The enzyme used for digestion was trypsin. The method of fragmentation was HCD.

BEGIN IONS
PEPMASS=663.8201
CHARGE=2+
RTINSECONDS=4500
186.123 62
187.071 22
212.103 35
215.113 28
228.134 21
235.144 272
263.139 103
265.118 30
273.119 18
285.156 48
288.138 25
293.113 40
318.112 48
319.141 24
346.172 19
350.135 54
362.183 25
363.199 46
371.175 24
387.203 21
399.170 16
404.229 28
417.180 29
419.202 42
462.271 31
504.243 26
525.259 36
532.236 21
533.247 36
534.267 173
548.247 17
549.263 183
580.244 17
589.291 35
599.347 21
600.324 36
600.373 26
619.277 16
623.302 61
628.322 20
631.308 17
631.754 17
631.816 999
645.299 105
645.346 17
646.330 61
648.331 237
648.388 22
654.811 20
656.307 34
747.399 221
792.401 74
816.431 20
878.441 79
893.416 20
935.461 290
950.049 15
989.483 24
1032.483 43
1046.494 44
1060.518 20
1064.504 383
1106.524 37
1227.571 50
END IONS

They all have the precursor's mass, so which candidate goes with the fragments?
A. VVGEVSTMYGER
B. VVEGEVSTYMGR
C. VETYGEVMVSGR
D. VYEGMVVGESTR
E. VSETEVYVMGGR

The answer is D, VYEGMVVGESTR. Count the b and y ions that match: 1 for A, 1 for B, 1 for C, 10 for D and 2 for E.

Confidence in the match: very high, 99%
Fragment annotation:
- internal EG, 187.071
- a2+, 235.144
- b2+, 263.139
- internal YE-CO, 265.118
- internal GMV, 288.138
- internal YE, 293.113
- internal EGM, 318.112
- y3-NH3+, 346.172
- internal YEG, 350.135
- y3+, 363.199
- internal GMVV, 387.203
- internal EGMV, 417.180
- y5-NH3+, 532.236
- y5+, 549.263
- b5+, 580.244
- y6-NH3+, 631.308
- y6+, 648.331
- precursor-H2O++, 654.811
- y7+, 747.399
- y8+, 878.441
- y9+, 935.461
- y10-H2O+, 1046.494
- y10+, 1064.504
- y11+, 1227.571